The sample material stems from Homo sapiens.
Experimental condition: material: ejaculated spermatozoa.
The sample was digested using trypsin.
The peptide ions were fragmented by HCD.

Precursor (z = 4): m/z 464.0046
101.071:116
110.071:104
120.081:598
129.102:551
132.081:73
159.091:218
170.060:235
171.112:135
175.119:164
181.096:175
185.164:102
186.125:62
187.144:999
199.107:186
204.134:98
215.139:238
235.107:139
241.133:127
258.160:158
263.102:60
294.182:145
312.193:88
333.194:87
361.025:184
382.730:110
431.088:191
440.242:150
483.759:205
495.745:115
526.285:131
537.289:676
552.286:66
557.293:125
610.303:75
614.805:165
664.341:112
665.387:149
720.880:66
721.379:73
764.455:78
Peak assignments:
y1+: 175.119
y3+: 440.242
y4+: 537.289
y5+: 665.387
y5++: 333.194
y6+: 764.455
y6++: 382.730
y8++: 483.759
y9++: 557.293
y10++: 614.805
y11++: 664.341
y12++: 720.880
b2+: 215.139
b3+: 312.193
b3-H2O+: 294.182
a2+: 187.144
internal PT-CO: 171.112
internal PT-H2O: 181.096
internal PT: 199.107
internal FS: 235.107
internal DF: 263.102
internal PTLVD: 526.285
immonium Q: 101.071
immonium H: 110.071
immonium F: 120.081
y12++ isotope: 721.379
Candidate sequences: {"TIPTLVDFSDVKPQHR": "firm, 99%"}
Modifications: none | Molecular formula: C83H133N23O25 | Backbone bonds with an ion: 12 of 15